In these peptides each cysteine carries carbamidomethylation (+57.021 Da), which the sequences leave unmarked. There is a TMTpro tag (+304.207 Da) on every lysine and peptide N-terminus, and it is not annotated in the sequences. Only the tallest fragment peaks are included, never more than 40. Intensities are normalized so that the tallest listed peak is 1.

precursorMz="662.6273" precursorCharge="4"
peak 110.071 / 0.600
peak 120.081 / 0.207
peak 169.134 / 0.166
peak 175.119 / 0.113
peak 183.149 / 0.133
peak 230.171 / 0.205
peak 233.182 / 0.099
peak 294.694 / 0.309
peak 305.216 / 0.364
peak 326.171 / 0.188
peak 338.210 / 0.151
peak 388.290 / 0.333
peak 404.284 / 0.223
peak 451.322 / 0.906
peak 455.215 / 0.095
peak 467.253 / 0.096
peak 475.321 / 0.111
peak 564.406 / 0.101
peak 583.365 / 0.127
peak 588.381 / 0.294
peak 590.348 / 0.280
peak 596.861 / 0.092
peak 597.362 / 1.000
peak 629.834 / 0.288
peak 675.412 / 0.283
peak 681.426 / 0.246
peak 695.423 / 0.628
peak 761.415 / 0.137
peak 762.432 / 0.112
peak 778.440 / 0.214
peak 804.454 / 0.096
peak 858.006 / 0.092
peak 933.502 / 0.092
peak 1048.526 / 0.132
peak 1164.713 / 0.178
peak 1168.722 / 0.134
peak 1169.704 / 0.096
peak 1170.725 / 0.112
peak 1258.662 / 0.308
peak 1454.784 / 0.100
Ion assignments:
Imm-H: 110.071
y2++: 294.694
cleaved tag: 305.216
internal PLD: 326.171
y3++: 338.210
b1+: 404.284
y1+: 451.322
internal PLDE: 455.215
y5++: 467.253
b2+: 475.321
y2+: 588.381
b3+: 590.348
b6++: 597.362
y8++: 629.834
y3+: 675.412
b8++: 695.423
b5+: 761.415
y4+: 804.454
b11++: 858.006
y5+: 933.502
y6+: 1048.526
y8+: 1258.662
y10+: 1454.784
Peptide matches:
1. VADNGKPVPLDEESHK - secure
Chemical formula: C98[13C]21H194N24[15N]6O36 | Calculated monoisotopic mass: 2646.4799 Da | Mass error: +0.1 ppm | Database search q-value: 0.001 | From protein: Pleiotropic regulator 1 (PLRG1, O43660) | Termini: one end was not made by the enzyme

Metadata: The sample is from Homo sapiens. Recorded for this sample: material: cells. The digesting enzyme was trypsin. Fragmented by HCD.